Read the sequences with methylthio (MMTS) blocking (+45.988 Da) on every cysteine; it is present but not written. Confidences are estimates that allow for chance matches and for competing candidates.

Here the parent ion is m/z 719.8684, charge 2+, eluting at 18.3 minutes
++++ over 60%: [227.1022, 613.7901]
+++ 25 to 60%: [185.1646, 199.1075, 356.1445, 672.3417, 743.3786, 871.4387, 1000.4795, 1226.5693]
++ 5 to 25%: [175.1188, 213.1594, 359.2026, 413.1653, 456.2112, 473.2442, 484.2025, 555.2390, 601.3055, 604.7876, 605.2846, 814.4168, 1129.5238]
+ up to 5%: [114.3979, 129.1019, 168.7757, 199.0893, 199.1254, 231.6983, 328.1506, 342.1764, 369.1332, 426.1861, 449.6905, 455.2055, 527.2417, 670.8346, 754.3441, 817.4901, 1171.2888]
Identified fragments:
m/z 175.12: y1+
m/z 359.20: y3+
m/z 473.24: y4+
m/z 601.31: y5+
m/z 672.34: y6+
m/z 743.38: y7+
m/z 814.42: y8+
m/z 871.44: y9+
m/z 1000.48: y10+
m/z 1129.52: y11+
m/z 1226.57: y12+
m/z 613.79: y12++
m/z 213.16: b2+
m/z 342.18: y3-NH3+
m/z 604.79: y12-H2O++
m/z 185.16: a2+
m/z 199.11: PE-CO internal
m/z 227.10: PE internal
m/z 356.14: PEE internal
m/z 413.17: PEEG internal
m/z 484.20: PEEGA internal
m/z 555.24: PEEGAA internal
Call: VIPEEGAAAQNPSR, 0.99
Modifications: none
Chemical formula: C60H99N19O22
Theoretical neutral mass: 1437.7212 Da
Bond coverage: 11 of 13
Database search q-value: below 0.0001
Source protein: 2-oxoglutarate dehydrogenase-like, mitochondrial (LOC113470005, A0A3Q0JB39)
Location: 20-33
Species: Diaphorina citri
Observed mass: 1437.722 Da

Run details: Sample organism: Diaphorina citri. Enzyme: trypsin. Data acquired on Q Exactive.